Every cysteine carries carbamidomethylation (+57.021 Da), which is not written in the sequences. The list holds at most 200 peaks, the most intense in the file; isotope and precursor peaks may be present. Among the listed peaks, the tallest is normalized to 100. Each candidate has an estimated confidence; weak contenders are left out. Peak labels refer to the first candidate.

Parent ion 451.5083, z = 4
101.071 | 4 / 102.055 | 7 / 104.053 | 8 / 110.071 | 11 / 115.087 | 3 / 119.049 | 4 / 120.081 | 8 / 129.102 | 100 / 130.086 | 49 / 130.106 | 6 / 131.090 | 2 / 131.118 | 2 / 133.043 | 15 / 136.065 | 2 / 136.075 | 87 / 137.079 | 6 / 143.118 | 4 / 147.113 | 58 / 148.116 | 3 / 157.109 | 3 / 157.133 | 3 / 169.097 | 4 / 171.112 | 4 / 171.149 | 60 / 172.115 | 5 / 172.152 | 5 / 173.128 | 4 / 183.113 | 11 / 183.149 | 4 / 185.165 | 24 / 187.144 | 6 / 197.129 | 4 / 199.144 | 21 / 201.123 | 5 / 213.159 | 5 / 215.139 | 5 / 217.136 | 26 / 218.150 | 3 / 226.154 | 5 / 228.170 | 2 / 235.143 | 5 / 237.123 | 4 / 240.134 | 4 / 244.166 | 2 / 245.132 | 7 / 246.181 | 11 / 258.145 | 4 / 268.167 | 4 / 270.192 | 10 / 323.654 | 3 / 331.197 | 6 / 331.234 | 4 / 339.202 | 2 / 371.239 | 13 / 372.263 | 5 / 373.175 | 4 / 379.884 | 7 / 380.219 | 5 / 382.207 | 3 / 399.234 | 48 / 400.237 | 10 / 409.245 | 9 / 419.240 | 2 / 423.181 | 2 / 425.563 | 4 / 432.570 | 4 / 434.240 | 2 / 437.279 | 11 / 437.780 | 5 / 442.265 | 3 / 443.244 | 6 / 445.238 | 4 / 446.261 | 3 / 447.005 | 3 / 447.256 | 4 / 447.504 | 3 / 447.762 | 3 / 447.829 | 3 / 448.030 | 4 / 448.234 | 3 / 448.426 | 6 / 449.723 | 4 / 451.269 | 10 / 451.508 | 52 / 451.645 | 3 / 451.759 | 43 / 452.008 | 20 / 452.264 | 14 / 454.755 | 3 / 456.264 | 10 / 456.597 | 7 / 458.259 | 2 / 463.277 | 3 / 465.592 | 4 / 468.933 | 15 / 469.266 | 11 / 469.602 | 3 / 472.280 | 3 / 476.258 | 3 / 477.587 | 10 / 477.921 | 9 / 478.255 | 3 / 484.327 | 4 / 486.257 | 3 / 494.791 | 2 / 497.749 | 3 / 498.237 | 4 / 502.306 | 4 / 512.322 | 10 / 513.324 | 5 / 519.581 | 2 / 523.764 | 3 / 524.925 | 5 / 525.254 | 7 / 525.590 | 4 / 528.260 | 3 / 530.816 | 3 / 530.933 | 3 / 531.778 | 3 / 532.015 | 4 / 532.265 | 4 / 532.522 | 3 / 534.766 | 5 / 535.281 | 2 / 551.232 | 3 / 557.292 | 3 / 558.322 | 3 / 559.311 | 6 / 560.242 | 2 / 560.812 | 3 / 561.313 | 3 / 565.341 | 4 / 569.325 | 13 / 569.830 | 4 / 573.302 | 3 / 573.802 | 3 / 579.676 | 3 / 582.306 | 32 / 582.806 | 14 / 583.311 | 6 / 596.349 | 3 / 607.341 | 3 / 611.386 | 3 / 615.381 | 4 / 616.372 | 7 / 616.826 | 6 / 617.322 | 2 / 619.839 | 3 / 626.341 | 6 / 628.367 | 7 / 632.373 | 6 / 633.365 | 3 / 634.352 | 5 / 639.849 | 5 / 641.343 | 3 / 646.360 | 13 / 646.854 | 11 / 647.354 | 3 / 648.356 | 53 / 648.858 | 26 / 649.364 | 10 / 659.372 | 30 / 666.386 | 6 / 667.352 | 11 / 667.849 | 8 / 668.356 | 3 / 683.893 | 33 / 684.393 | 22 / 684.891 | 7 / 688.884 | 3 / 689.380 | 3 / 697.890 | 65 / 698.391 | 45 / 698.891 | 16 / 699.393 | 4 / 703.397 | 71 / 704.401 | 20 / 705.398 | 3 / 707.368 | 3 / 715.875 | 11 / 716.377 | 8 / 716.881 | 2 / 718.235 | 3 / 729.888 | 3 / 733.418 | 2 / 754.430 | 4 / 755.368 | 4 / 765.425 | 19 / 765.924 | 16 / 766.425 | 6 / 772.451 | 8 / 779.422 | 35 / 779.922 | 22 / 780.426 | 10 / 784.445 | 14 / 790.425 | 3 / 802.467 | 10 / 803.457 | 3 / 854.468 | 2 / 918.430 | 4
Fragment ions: 147.113 y1 +K, 246.181 y2 +V, 409.245 y3 +Y, 666.386 y6 +TGV, 582.306 y10^2+, 468.933 y12^3+ +LK, 270.192 b2 +RL, 399.234 b3 +E, 512.322 b4 +L, 463.277 b7^2+ +KER, 569.325 b9^2+ +PD, 379.884 b9^3+, 648.356 b11^2+ +TG, 432.570 b11^3+, 697.890 b12^2+ +V, 465.592 b12^3+, 779.422 b13^2+ +Y, 129.102 y1-H2O, 130.086 y1-NH3, 228.170 y2-H2O, 573.302 y10-H2O^2+, 382.207 b3-NH3, 560.812 b9-NH3^2+, 639.849 b11-NH3^2+, 688.884 b12-H2O^2+, 689.380 b12-NH3^2+, 371.239 a3, 484.327 a4, 447.005 prec-H2O^4+, 447.256 prec-NH3^4+, 451.508 prec^4+, 240.134 int. KE-H2O, 258.145 int. KE, 102.055 E immonium, 136.075 Y immonium, 130.106 y1-H2O 13C, 131.090 y1-NH3 13C, 137.079 Y immonium 13C, 148.116 y1 13C, 380.219 b9^3+ 13C, 400.237 b3 13C, 447.504 prec-NH3^4+ 13C, 451.759 prec^4+ 13C, 452.008 prec^4+ 13C2, 469.266 y12^3+ 13C, 469.602 y12^3+ 13C2, 513.324 b4 13C, 561.313 b9-NH3^2+ 13C, 569.830 b9^2+ 13C, 573.802 y10-H2O^2+ 13C, 582.806 y10^2+ 13C, 583.311 y10^2+ 13C2, 648.858 b11^2+ 13C, 649.364 b11^2+ 13C2, 698.391 b12^2+ 13C, 698.891 b12^2+ 13C2, 699.393 b12^2+ 13C3, 779.922 b13^2+ 13C, 780.426 b13^2+ 13C2
Interpretation: RLELKERPDTGVYVK (99%)
Molecular formula: C80H135N23O24 | Theoretical neutral mass: 1802.0050 Da | Intensity explained: 51% | Cleavages seen: 10 of 14 | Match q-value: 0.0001 | Organism: Homo sapiens | Neutral mass: 1802.004 Da

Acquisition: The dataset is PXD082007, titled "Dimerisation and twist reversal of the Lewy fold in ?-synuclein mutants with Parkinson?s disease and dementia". In terms of species, the sample is from Homo sapiens. Conditions of this sample: material: brain; extract: sarkosyl-insoluble fraction; method: label-free LC-MS/MS, Q Exactive Plus. Proteolytic enzyme: trypsin. Fragment ions were generated by HCD.